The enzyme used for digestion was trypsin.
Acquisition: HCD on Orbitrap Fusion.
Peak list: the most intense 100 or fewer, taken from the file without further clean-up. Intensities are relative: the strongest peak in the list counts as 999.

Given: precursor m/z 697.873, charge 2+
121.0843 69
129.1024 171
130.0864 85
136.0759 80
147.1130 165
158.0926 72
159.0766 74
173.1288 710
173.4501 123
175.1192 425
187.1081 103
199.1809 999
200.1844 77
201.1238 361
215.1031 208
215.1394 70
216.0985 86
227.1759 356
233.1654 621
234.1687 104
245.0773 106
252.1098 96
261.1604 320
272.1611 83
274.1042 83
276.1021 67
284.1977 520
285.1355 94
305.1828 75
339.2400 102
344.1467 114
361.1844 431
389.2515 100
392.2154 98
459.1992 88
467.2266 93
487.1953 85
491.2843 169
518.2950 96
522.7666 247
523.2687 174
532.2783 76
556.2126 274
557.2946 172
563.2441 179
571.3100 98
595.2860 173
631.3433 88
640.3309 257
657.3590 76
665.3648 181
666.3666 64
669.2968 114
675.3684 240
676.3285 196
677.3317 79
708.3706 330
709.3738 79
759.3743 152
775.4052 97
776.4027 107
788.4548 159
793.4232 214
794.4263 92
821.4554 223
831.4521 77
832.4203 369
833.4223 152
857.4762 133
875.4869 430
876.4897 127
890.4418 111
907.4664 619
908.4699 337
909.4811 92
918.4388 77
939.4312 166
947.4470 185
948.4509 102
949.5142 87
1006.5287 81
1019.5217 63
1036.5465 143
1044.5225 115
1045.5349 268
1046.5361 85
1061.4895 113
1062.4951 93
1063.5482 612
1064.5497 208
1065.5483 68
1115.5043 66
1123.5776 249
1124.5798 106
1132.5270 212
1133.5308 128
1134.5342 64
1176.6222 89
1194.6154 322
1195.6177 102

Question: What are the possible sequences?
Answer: SIASSQIIQYER (0.90)

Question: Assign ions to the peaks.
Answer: 175.1192 y1, 467.2266 y3, 595.2860 y4, 708.3706 y5, 821.4554 y6, 949.5142 y7, 1036.5465 y8, 1123.5776 y9, 1194.6154 y10, 201.1238 b2, 272.1611 b3, 158.0926 y1-NH3, 1019.5217 y8-NH3, 173.1288 a2, 136.0759 Y immonium, 709.3738 y5 isotope, 1124.5798 y9 isotope, 1195.6177 y10 isotope

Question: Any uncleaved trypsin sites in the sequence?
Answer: No missed sites.

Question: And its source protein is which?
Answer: UvrABC system protein C (uvrC, Q8REL0), residues 231 to 242.

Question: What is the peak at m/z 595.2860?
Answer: You are looking at y4 at m/z 595.2860, which corresponds to the last 4 residues (QYER), charge 1+.

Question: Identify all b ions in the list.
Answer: b2 and b3.